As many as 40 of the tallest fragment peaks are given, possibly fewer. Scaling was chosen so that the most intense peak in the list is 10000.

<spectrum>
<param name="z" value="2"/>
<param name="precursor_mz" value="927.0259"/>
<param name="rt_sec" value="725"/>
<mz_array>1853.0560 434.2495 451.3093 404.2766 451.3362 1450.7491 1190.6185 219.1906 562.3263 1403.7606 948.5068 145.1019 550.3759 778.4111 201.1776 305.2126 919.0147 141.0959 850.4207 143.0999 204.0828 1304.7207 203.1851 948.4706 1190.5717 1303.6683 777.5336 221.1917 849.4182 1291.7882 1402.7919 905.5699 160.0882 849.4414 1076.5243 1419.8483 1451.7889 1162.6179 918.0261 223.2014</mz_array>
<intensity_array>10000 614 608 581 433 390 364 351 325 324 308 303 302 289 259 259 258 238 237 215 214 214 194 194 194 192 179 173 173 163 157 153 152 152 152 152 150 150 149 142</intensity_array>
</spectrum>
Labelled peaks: 451.31 y1 +K(itraq8), 550.38 y2 +V, 905.57 y5 +QNI, 434.25 b1 +(itraq8)-E, 849.42 b5, 948.51 b6 +V, 1076.52 b7 +Q, 1190.62 b8 +N, 1303.67 b9 +I, 1402.79 y10-NH3, 918.03 precursor-H2O++, 305.21 tag ion
Best match: (itraq8)-EQSEAVQNIVK(itraq8)
Estimated probability: 0.99
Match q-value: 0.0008
Protein match: Alpha-mannosidase (Ahy_B08g089041, A0A444XWI3)
Position in protein: 154-164
Protein's organism: Arachis hypogaea

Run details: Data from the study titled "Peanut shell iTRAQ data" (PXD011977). Sample from Arachis hypogaea. Recorded for this sample: run type: fraction series; material: shell; extract: high-pH reversed-phase peptide fraction; itraq channels: mixed treatment conditions. Protease used: trypsin. Note that the instrument was TripleTOF 5600.